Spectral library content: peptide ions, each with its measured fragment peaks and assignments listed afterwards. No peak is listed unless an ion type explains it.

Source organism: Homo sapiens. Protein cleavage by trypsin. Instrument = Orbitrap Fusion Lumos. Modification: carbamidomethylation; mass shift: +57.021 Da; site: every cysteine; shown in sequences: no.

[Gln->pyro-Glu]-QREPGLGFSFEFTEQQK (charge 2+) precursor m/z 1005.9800
[257.16,29] y2-H2O | [258.14,46] y2-NH3
[268.14,25] b2 | [275.17,33] y2
[369.19,33] a3 | [385.22,24] y3-H2O
[386.20,40] y3-NH3 | [397.18,19] b3
[532.26,22] y4 | [633.32,27] y5
[664.33,48] b6 | [868.43,31] b8
[955.47,24] b9 | [997.47,55] parent-NH3++
[1102.51,36] b10 | [1231.57,100] b11
[1347.63,21] y11 | [1378.64,63] b12
[1580.73,44] a14 | [1608.72,64] b14
[1609.73,74] b14 isotope | [1736.77,48] b15
Confidence: very strong

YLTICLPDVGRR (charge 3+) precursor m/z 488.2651
[133.04,8] imm. C(cam) | [136.07,100] imm. Y
[175.12,27] y1 | [187.14,23] internal LT-CO
[215.14,11] internal LT | [244.16,26] y4++
[246.13,11] internal IC-CO | [249.16,65] a2
[274.12,10] internal IC | [277.15,12] b2
[350.20,21] y6++ | [543.30,21] y9++
[593.82,82] y10++ | [650.36,13] y11++
[650.86,15] y11++ isotope | [682.37,15] y6-NH3
[699.38,15] y6 | [955.48,11] y8-NH3
Confidence: very strong

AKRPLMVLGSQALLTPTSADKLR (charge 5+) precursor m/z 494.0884
[171.11,18] internal LG | [187.14,15] internal LT-CO
[199.11,11] internal TP | [199.18,11] internal LL-CO
[215.14,10] internal LT | [227.17,10] internal LL
[395.72,15] y7++ | [416.30,11] y3
[444.25,100] y8++ | [483.80,9] b9++
[485.77,12] y9-H2O++ | [527.32,14] b10++
[542.31,9] y10-H2O++ | [551.32,16] y10++
[591.34,21] b11++ | [591.85,21] b11++ isotope
[602.36,20] y5 | [618.36,8] b12-NH3++
[626.86,26] b12++ | [689.39,38] y6
[697.42,10] b6 | [790.44,34] y7
[796.49,14] b7 | [887.49,48] y8
[988.54,8] y9
Confidence: very strong

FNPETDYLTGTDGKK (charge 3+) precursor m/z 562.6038
[147.11,9] y1 | [186.12,10] internal GK
[199.11,37] internal PE-CO | [227.10,51] internal PE
[234.12,18] a2 | [245.09,50] b2-NH3
[262.12,58] b2 | [328.15,17] internal PET
[332.23,23] y3 | [353.69,10] y7++
[380.15,8] internal TDY | [443.18,44] internal PETD
[447.26,8] y4 | [548.30,11] y5
[605.33,54] y6 | [606.24,25] internal PETDY
[655.32,9] y12-H2O++ | [688.36,10] y7-H2O
[703.84,23] y13-H2O++ | [706.37,100] y7
[712.85,88] y13++ | [719.33,12] internal PETDYL
[819.46,37] y8 | [850.33,7] b7-NH3
[867.35,9] b7 | [982.52,29] y9
[1097.54,19] y10 | [1180.58,7] y11-H2O
[1198.59,56] y11 | [1327.63,16] y12
Confidence: very strong